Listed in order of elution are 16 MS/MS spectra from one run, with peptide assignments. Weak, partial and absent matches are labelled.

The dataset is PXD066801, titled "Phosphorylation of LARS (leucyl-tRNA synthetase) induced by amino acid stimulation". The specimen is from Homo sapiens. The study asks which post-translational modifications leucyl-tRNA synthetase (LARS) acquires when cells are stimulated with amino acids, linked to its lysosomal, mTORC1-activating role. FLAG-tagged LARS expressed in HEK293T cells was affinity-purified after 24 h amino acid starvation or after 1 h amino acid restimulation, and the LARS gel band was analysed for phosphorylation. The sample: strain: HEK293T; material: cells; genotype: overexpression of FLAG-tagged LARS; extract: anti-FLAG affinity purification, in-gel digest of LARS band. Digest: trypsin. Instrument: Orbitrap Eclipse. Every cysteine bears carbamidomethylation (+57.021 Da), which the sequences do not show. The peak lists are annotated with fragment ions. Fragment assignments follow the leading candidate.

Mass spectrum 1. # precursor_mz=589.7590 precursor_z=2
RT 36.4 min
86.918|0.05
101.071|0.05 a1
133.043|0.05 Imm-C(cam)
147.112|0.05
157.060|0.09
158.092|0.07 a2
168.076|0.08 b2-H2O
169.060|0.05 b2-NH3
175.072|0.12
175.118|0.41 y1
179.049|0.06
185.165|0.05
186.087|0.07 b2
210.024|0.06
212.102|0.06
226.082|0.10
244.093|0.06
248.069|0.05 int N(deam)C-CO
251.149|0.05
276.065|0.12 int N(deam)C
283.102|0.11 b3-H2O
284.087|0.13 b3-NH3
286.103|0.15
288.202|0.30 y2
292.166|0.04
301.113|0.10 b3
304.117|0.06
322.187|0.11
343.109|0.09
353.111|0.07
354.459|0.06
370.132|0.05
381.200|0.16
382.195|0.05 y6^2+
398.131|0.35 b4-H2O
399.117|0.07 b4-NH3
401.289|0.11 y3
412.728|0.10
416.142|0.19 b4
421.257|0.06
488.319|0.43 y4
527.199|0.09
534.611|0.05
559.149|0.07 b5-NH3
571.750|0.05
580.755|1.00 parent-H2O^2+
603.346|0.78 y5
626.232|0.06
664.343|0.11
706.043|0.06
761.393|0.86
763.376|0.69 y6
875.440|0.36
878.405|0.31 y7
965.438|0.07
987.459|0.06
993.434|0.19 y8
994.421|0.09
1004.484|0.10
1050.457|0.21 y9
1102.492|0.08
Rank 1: QGDN(deam)CDSIIR, 0.99
Theoretical neutral mass: 1177.5034 Da | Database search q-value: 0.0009 | From protein: Leucine--tRNA ligase, cytoplasmic (LARS1, Q9P2J5) | Organism: Homo sapiens

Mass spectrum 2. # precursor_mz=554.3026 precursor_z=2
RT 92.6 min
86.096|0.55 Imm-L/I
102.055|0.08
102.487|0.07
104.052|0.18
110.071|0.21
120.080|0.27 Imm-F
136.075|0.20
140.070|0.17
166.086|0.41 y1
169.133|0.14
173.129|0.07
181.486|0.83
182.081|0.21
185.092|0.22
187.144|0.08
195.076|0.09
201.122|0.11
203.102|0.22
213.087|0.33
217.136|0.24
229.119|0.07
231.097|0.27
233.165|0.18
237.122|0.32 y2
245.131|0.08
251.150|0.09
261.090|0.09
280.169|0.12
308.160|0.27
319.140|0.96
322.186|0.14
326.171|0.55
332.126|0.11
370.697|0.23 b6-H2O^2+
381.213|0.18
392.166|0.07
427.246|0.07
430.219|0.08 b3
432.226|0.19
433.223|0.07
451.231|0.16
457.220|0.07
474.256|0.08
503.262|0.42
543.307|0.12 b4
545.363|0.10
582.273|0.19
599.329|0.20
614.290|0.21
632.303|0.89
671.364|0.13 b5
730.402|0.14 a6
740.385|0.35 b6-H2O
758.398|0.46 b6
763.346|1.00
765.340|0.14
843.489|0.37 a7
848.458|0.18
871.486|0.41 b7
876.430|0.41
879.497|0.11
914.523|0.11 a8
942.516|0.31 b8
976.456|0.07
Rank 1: RLCLQSIAF, 0.99
Theoretical neutral mass: 1106.5907 Da | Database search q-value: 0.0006 | From protein: Transmembrane protein 33 (TMEM33, P57088) | Organism: Homo sapiens

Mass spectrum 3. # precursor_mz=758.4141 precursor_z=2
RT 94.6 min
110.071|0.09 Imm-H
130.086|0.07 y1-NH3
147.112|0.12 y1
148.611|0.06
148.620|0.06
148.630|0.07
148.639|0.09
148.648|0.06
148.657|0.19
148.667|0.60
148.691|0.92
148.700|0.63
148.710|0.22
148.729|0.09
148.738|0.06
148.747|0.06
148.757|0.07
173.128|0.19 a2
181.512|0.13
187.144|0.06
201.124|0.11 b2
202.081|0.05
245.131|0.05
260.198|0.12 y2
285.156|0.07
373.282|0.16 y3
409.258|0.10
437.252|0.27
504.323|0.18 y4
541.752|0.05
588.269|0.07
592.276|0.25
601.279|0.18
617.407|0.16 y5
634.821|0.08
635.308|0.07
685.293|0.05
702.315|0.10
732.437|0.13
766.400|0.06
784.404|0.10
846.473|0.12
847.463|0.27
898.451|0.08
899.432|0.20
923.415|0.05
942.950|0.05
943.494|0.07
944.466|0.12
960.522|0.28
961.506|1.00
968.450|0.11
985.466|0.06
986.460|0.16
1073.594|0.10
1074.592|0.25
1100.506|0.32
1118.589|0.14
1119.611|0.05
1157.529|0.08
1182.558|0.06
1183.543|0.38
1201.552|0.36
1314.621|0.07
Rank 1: SLHLHM(ox)YLMLLK picked at isotope +1, 0.55

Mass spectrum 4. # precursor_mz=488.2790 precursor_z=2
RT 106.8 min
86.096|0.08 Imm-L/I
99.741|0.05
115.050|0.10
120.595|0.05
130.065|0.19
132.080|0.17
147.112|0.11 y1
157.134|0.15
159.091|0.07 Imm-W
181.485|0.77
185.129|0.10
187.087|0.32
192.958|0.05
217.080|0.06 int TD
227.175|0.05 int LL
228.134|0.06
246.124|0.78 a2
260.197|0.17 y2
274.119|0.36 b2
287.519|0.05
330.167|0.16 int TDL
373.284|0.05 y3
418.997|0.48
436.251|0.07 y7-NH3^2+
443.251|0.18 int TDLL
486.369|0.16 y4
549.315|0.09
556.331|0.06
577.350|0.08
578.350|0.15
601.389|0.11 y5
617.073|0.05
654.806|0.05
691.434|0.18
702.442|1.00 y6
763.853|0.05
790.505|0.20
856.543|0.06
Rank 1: SWTDLLLK, 0.99
Theoretical neutral mass: 974.5437 Da | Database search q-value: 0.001 | From protein: Methionine--tRNA ligase, cytoplasmic (MARS1, P56192) | Organism: Homo sapiens

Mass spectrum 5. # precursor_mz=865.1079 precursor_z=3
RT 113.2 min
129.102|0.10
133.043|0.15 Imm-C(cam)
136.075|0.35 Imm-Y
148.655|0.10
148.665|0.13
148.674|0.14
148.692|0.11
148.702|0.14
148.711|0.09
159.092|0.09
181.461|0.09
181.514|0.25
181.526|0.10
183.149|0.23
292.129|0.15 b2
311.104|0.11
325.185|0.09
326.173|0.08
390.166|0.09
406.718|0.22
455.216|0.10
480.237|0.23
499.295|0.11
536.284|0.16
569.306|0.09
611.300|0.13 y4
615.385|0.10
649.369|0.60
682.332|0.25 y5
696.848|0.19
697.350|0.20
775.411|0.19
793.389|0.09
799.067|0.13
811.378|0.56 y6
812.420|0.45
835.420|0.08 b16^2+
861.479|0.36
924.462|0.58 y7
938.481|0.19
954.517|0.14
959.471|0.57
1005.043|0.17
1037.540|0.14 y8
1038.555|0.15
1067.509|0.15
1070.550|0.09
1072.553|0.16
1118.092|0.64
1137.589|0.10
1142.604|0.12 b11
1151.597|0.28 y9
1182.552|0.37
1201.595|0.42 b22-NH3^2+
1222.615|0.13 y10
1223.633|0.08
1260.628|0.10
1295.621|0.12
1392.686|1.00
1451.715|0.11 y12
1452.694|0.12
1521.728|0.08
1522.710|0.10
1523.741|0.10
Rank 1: YQKPGVGLDAINDANLLEACIYR, 0.90
Theoretical neutral mass: 2592.3006 Da | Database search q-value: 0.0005 | From protein: Farnesyl pyrophosphate synthase (FDPS, P14324) | Organism: Homo sapiens

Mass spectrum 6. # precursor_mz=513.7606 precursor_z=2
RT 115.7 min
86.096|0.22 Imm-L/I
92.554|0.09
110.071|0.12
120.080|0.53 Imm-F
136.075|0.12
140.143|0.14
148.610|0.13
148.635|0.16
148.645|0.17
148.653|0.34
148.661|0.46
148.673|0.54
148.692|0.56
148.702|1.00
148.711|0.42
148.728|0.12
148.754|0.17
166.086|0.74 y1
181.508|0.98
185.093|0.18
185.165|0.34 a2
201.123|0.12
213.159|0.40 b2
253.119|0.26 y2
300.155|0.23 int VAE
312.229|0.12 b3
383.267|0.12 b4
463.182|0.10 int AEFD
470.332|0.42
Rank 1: VIVAEFDSF, 0.99
Theoretical neutral mass: 1025.5070 Da | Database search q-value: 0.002 | From protein: DNA repair nuclease/redox regulator APEX1 (APEX1, P27695) | Organism: Homo sapiens

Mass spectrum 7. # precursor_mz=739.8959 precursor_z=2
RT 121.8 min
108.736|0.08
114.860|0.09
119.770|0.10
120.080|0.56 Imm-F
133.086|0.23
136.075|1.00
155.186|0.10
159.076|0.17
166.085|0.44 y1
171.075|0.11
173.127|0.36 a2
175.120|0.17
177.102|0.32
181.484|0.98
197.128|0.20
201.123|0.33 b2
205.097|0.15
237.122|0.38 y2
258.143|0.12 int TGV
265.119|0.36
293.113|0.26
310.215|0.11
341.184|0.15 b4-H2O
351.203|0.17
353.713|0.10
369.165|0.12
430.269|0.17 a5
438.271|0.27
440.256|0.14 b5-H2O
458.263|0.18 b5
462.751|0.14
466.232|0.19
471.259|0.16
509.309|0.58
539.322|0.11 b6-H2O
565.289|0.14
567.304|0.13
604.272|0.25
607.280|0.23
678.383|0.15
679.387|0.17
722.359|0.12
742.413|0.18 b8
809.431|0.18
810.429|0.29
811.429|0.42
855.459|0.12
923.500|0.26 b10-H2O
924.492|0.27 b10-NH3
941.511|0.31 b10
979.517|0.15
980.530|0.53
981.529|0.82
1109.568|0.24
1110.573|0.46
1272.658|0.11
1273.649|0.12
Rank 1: SLTGVVNAQALTSAF, 0.90
Theoretical neutral mass: 1477.7777 Da | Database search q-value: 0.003 | From protein: D-3-phosphoglycerate dehydrogenase (PHGDH, O43175) | Organism: Homo sapiens

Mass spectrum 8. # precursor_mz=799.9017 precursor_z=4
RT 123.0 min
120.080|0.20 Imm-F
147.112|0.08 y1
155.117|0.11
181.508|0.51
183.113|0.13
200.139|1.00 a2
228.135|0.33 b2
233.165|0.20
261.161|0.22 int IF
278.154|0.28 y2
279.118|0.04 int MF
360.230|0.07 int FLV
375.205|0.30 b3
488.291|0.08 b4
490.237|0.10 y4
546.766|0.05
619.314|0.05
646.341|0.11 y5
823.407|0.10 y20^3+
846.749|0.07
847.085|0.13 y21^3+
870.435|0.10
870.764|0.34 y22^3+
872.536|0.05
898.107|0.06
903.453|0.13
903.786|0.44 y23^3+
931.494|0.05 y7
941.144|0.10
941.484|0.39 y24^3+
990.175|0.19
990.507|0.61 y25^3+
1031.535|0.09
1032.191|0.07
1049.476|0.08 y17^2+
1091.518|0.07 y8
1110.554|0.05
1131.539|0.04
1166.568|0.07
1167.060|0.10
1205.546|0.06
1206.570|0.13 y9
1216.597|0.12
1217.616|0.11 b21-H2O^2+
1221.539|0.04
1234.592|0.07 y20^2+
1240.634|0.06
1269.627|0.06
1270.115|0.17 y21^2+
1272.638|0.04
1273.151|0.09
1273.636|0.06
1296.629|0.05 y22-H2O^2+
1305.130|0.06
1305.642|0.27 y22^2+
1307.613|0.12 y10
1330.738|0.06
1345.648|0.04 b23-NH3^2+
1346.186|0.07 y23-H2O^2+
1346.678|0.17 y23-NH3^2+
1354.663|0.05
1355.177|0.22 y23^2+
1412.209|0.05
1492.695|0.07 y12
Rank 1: NIFLVAATLRPETMFGQTN(deam)CWVRPDMK, 0.98
Theoretical neutral mass: 3195.5668 Da | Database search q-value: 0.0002 | From protein: Leucine--tRNA ligase, cytoplasmic (LARS1, Q9P2J5) | Organism: Homo sapiens

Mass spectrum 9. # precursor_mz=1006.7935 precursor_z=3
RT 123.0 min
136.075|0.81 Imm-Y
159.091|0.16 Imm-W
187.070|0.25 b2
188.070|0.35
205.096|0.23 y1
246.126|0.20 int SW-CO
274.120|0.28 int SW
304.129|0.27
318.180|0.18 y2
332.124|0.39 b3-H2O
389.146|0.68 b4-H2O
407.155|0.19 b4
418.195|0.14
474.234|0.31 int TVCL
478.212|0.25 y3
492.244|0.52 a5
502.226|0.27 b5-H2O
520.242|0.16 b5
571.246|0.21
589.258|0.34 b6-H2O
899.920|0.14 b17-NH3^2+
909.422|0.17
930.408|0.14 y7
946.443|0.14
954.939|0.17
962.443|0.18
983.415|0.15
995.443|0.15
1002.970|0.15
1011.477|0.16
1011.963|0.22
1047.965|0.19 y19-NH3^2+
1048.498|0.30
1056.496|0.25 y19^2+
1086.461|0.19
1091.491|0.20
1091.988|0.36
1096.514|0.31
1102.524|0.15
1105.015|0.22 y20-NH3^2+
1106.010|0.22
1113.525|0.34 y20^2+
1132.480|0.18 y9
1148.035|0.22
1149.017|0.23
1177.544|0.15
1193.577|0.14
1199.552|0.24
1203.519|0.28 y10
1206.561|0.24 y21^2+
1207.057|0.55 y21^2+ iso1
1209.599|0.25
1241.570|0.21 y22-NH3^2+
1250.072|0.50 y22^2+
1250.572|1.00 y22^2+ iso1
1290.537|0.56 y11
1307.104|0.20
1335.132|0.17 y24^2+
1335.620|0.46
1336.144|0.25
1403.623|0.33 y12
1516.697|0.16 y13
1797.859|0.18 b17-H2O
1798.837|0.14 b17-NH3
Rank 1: EGYGLSWNSNLSGHLLSASDDHTVCLW, 0.99
Theoretical neutral mass: 3017.3614 Da | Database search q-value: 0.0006 | From protein: Histone-binding protein RBBP7 (RBBP7, Q16576) | Organism: Homo sapiens

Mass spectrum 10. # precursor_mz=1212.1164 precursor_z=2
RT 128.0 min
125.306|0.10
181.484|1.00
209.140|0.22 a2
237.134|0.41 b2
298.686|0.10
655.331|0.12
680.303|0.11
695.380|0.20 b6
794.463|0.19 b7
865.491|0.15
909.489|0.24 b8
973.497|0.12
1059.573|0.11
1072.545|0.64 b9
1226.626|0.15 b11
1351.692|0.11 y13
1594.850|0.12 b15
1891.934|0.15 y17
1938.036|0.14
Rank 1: HVPVVYVDYPGPASLTQIYGTF, 0.90
Theoretical neutral mass: 2422.2209 Da | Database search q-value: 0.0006 | From protein: Cytoplasmic dynein 1 heavy chain 1 (DYNC1H1, Q14204) | Organism: Homo sapiens

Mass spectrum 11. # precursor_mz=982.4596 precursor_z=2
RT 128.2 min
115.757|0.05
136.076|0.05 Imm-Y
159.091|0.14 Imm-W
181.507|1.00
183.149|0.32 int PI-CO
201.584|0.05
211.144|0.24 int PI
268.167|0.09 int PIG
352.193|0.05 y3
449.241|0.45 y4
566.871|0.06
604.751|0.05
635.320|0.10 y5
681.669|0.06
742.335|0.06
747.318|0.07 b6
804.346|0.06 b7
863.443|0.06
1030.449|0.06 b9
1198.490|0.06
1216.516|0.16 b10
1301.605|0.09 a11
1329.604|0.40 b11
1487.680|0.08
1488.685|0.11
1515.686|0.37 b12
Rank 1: GFNYHQGPEWLWPIGY, 0.90
Theoretical neutral mass: 1962.9053 Da | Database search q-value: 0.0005 | From protein: Glycogen debranching enzyme (AGL, P35573) | Organism: Homo sapiens

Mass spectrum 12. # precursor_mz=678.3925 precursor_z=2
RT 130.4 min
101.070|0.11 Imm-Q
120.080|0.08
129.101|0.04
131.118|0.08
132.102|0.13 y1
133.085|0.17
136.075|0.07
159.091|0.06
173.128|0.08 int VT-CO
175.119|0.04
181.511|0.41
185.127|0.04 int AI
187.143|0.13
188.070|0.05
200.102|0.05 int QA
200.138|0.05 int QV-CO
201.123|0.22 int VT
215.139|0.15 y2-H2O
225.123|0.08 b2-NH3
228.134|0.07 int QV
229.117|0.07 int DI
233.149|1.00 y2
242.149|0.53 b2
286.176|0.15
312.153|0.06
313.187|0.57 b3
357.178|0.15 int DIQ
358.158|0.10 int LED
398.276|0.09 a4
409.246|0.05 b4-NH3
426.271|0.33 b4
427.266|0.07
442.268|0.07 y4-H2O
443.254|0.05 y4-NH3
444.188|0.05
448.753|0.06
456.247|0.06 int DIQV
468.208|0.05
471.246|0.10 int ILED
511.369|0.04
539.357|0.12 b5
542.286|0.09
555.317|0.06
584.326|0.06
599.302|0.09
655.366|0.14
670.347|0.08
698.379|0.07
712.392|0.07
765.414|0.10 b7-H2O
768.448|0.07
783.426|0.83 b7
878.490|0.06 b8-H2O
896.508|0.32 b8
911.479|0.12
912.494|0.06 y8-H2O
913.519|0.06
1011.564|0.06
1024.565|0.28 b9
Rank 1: LQAILEDIQVTL, 0.99
Theoretical neutral mass: 1354.7708 Da | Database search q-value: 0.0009 | From protein: Bifunctional glutamate/proline--tRNA ligase (EPRS1, P07814) | Organism: Homo sapiens

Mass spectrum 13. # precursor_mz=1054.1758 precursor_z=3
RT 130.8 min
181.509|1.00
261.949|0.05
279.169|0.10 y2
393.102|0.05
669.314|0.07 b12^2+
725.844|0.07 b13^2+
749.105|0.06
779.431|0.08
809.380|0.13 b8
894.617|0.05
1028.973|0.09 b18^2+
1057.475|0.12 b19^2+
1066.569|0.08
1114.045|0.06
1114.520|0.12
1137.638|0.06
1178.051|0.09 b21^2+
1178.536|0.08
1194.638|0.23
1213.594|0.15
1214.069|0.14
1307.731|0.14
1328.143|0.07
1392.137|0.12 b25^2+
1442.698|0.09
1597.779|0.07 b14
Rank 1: VADHIGSEHYEVLFNSEEGIQALDEVIF, 0.90
Theoretical neutral mass: 3159.5037 Da | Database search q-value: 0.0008 | From protein: Asparagine synthetase [glutamine-hydrolyzing] (ASNS, P08243) | Organism: Homo sapiens

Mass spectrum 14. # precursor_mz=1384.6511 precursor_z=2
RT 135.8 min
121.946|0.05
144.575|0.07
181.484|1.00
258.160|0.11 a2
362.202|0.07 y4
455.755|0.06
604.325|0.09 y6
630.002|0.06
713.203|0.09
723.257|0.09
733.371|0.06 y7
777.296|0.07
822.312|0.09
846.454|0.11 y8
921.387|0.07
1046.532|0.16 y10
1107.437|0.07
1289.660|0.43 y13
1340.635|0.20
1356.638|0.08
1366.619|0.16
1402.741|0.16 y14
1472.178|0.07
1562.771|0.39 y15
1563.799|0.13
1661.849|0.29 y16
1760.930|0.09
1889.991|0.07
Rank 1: WVSDDFEEVVCIGSVAELEELSGAK, 0.90
Theoretical neutral mass: 2767.2898 Da | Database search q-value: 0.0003 | From protein: Isoleucine--tRNA ligase, cytoplasmic (IARS1, P41252) | Organism: Homo sapiens

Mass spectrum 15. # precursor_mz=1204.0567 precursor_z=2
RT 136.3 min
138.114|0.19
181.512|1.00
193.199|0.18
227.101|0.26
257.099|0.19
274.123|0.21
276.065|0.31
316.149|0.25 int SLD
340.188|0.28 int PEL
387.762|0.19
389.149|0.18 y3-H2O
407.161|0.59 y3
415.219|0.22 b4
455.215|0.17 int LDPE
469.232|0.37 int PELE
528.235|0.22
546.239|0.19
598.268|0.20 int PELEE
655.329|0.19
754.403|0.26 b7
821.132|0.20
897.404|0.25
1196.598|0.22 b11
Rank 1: VSLDPELEEALTSASDTELCDL, 0.60

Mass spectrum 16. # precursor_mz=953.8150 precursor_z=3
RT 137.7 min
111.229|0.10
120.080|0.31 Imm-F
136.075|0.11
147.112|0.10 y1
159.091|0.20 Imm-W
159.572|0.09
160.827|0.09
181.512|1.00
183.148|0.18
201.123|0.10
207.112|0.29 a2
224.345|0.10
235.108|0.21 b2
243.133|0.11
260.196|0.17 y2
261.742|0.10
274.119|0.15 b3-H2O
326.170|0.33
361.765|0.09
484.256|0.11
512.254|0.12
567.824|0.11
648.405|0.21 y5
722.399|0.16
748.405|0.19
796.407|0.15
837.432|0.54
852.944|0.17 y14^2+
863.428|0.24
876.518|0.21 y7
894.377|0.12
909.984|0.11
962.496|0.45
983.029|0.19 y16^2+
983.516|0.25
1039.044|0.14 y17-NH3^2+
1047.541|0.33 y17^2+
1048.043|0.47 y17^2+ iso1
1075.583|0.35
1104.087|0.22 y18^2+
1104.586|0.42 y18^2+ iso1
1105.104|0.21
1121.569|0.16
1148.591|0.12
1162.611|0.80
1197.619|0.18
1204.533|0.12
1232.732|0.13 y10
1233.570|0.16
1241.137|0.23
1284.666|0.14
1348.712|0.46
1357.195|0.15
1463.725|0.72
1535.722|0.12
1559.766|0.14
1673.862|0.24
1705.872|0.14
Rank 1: FSGSSWIEFLNNEDDLKDIFLQLK picked at isotope +1, 0.55; or FSGSSWIEFLNN(deam)EDDLKDIFLQLK, 0.25; or FSGSSWIEFLN(deam)NEDDLKDIFLQLK, 0.10
From protein: Kinetochore-associated protein 1 (KNTC1, P50748) | Organism: Homo sapiens